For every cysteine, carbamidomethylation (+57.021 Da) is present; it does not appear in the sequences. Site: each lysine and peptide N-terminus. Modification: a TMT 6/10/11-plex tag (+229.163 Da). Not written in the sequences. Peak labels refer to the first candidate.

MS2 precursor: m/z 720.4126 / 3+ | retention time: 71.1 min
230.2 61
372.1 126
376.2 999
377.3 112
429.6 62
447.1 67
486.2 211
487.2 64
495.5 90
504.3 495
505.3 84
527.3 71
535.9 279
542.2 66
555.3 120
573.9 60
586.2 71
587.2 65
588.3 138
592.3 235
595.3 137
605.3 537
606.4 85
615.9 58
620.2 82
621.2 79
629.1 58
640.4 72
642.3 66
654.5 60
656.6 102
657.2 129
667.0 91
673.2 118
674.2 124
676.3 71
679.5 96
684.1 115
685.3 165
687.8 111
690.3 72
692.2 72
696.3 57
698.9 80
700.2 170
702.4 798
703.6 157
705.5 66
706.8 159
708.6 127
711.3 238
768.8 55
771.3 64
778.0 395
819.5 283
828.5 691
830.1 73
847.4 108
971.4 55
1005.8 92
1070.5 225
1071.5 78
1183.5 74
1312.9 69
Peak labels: 376.2: y1 | 504.3: y2 | 605.3: y3 | 847.4: y5 | 595.3: y8 2+ | 642.3: b4 | 771.3: b5 | 971.4: b7 | 1070.5: b8 | 535.9: b8 2+ | 1183.5: b9 | 592.3: b9 2+ | 1312.9: b10 | 657.2: b10 2+ | 778.0: b12 2+ | 828.5: b13 2+ | 588.3: y3-NH3 | 819.5: b13-H2O 2+ | 486.2: b7 2+ or y2-H2O | 377.3: y1 M+1 | 505.3: y2 M+1 | 606.4: y3 M+1 | 1071.5: b8 M+1
Proposed sequence: DLALEEAVLEELTQK [0.99]
Modifications: only the fixed ones | Formula: C90[13C]8H165N19[15N]2O32 | Cleavages seen: 9 of 14 | Organism: Homo sapiens | Observed mass: 2158.216 Da | Peptide ends: one end was not made by the enzyme | Order taken from the database: D1-L4, E6-A7, E11-L12

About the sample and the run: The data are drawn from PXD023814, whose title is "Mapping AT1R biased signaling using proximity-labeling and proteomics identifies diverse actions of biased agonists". The biological material was derived from Homo sapiens. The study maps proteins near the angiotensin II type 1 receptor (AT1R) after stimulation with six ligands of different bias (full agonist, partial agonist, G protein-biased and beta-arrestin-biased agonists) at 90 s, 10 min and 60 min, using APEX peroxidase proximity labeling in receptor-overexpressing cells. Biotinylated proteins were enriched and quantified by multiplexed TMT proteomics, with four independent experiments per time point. Proteolysis was carried out with trypsin. Fragmentation used: CID. Low-resolution MS/MS; allow 0.5 m/z on fragment masses.